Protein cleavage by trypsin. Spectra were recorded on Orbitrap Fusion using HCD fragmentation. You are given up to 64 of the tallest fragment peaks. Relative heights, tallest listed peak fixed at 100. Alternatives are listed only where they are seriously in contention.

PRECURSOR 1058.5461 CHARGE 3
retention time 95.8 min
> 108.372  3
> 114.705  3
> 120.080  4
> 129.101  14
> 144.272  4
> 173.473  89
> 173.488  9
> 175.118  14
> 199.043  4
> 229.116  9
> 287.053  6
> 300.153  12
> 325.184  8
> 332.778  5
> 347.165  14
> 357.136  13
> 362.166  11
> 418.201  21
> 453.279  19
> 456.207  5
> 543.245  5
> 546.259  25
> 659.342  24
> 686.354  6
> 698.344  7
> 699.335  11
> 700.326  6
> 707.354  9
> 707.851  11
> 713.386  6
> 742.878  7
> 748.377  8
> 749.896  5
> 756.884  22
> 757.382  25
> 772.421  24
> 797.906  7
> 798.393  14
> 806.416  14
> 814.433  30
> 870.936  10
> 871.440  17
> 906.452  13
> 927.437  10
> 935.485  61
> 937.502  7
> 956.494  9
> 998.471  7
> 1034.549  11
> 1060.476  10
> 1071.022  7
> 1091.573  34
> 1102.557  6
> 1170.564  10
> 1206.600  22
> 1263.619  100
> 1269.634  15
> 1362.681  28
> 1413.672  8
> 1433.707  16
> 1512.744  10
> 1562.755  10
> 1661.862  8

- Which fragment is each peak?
  m/z 175.118: y1 +R
m/z 347.165: y3 +GD
m/z 418.201: y4 +A
m/z 546.259: y5 +Q
m/z 659.342: y6 +L
m/z 772.421: y7 +L
m/z 935.485: y8 +Y
m/z 1034.549: y9 +V
m/z 1091.573: y10 +G
m/z 1206.600: y11 +D
m/z 1263.619: y12 +G
m/z 1362.681: y13 +V
m/z 1562.755: y15 +EA
m/z 453.279: b4
m/z 713.386: b6 +PY
m/z 814.433: b7 +T
m/z 1170.564: b11
m/z 1269.634: b12 +V
m/z 1413.672: b14 +SG
m/z 707.354: b14++
m/z 1512.744: b15 +V
m/z 756.884: b15++
m/z 806.416: b16++ +V
m/z 870.936: b17++ +E
m/z 906.452: b18++ +A
m/z 698.344: b14-H2O++
m/z 748.377: b15-NH3++
m/z 797.906: b16-NH3++
m/z 1433.707: b29-H2O++
m/z 229.116: internal VE
m/z 300.153: internal VEA
m/z 325.184: internal PNL
m/z 357.136: internal PGSD
m/z 362.166: internal PYT
m/z 456.207: internal PGSDV
m/z 707.851: b14++ 13C
m/z 757.382: b15++ 13C
m/z 871.440: b17++ 13C

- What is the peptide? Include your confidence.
  KPNLPYTPGSDVSGVVEAVGDGVYLLQAGDR (secure)